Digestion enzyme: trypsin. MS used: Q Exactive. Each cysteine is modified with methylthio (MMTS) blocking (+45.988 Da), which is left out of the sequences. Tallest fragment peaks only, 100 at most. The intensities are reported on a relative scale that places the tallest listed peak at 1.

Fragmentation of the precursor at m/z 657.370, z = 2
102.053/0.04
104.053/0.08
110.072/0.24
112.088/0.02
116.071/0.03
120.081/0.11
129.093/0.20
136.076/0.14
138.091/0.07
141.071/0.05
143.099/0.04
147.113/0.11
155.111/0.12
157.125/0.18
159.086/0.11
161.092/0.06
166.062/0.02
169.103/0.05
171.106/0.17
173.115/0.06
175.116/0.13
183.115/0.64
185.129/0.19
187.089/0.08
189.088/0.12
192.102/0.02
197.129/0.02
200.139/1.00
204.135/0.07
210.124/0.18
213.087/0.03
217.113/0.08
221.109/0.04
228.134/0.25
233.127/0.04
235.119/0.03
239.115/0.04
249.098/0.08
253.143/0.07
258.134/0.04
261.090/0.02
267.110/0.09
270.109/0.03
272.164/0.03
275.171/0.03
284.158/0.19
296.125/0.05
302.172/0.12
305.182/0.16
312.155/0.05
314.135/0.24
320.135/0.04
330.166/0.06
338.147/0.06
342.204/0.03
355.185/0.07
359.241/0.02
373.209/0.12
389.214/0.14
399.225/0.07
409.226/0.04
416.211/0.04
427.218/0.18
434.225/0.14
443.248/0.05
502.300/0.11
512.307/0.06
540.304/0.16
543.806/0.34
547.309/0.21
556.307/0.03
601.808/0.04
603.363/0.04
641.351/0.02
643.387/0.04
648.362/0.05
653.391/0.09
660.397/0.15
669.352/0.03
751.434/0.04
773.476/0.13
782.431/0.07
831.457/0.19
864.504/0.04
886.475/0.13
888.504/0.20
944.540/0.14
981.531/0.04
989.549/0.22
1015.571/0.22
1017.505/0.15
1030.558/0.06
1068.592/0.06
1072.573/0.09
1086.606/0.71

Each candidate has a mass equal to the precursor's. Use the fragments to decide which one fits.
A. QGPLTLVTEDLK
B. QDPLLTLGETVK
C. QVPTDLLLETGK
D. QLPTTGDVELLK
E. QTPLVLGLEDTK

C - QVPTDLLLETGK.

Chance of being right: 99%
Peak labels:
y1 +K: 147.113
y2 +G: 204.135
y3 +T: 305.182
y4 +E: 434.225
y5 +L: 547.309
y6 +L: 660.397
y7 +L: 773.476
y8 +D: 888.504
y9 +T: 989.549
y10 +P: 1086.606
y10++: 543.806
b2 +QV: 228.134
y4-H2O: 416.211
y10-H2O: 1068.592
b2-H2O: 210.124
a2: 200.139
precursor-H2O++: 648.362
internal PTD-H2O: 296.125
internal TDL-H2O: 312.155
internal PTD: 314.135
internal TDL: 330.166
internal DLL: 342.204
internal PTDL: 427.218
internal TDLL: 443.248
internal PTDLL: 540.304
internal PTDLLL: 653.391